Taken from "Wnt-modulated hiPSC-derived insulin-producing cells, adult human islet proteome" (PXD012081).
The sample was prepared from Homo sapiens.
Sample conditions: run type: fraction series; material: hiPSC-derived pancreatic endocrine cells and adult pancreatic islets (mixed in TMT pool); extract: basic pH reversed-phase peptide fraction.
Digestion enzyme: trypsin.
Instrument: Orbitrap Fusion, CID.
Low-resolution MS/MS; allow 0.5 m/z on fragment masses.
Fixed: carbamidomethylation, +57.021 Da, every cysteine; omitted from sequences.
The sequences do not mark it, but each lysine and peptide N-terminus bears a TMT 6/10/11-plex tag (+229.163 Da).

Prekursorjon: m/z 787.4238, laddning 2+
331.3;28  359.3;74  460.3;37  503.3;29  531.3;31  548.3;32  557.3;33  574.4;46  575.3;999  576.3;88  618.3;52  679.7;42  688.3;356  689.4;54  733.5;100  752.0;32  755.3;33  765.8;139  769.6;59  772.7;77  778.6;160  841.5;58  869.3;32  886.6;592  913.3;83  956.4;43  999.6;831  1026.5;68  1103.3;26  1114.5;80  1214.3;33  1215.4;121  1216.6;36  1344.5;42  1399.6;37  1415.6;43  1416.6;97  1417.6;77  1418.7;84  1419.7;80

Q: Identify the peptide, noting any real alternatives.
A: ETDIPQLSQASR
Est. probability: 99%

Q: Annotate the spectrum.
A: {"359.3": "b1+", "460.3": "b2+", "531.3": "y5-NH3+", "548.3": "y5+", "557.3": "b3-H2O+", "575.3": "b3+", "576.3": "b3+ iso1", "688.3": "b4+", "689.4": "b4+ iso1", "778.6": "p-H2O++", "869.3": "y8-NH3+", "886.6": "y8+", "913.3": "b6+", "999.6": "y9+", "1026.5": "b7+", "1114.5": "y10+", "1215.4": "y11+", "1399.6": "b11+"}

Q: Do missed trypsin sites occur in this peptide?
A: Zero.

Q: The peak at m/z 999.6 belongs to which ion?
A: At m/z 999.6: y9+, corresponding to the last 9 residues (IPQLSQASR), charge 1+.

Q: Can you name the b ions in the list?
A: b1, b2, b3, b4, b6, b7 and b11.

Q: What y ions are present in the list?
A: y5, y8, y9, y10 and y11.